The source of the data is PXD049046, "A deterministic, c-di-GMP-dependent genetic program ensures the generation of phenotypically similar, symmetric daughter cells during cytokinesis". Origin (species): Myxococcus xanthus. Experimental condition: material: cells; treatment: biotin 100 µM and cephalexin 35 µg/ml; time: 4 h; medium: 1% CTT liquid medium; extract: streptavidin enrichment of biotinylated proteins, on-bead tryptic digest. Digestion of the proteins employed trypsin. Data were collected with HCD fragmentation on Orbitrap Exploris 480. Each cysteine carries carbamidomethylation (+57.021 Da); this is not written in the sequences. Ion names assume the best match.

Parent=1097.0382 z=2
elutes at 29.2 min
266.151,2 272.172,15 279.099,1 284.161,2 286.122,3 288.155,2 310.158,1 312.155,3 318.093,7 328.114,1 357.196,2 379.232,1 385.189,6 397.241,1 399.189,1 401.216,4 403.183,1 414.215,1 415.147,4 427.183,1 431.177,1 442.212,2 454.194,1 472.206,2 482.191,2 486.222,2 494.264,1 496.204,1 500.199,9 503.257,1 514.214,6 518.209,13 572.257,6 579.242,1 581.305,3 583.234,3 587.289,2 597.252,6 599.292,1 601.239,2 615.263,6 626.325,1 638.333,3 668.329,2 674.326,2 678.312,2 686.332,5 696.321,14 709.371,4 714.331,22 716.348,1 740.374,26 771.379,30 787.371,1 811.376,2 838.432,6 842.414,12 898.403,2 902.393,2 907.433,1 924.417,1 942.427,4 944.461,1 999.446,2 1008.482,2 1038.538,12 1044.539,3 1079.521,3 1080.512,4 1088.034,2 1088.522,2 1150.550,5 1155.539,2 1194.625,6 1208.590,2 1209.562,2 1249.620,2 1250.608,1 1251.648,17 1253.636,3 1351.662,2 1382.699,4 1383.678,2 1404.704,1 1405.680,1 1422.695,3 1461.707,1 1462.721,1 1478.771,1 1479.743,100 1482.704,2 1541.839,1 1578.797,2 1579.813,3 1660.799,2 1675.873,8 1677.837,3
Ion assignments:
y14: 1479.743
y6: 771.379
y14++: 740.374
b7: 714.331
y12: 1251.648
y2: 272.172
b7-H2O: 696.321
b5: 518.209
y9: 1038.538
y7: 842.414
b5-H2O: 500.199
y16: 1675.873
internal SDD: 318.093
y11: 1194.625
y16++: 838.432
b6: 615.263
internal VPMG: 385.189
b6-H2O: 597.252
a7: 686.332
y3: 401.216
b11-H2O: 1080.512
y13: 1382.699
internal SDDP: 415.147
b9: 942.427
b15: 1422.695
internal PVAPSW: 638.333
internal DPV: 312.155
internal PMG: 286.122
y15 M+1: 1579.813
y15: 1578.797
prec-NH3++: 1088.522
b12: 1155.539
internal PMGVG: 442.212
prec-H2O++: 1088.034
b10: 999.446
y4: 587.289
b8: 811.376
b3: 288.155
b14: 1351.662
y5: 674.326
y18-H2O++: 944.461
internal DDP: 328.114
y14-NH3: 1462.721
internal DDPV: 427.183
b4: 403.183
internal ISDD: 431.177
b9-H2O: 924.417
y12++: 626.325
Call: SISDDPVPMGVGPVAPSWEPR
How sure: secure
Mods: none | Error: +2.1 ppm | Bonds covered: 15 of 20 | Measured neutral mass: 2192.062 Da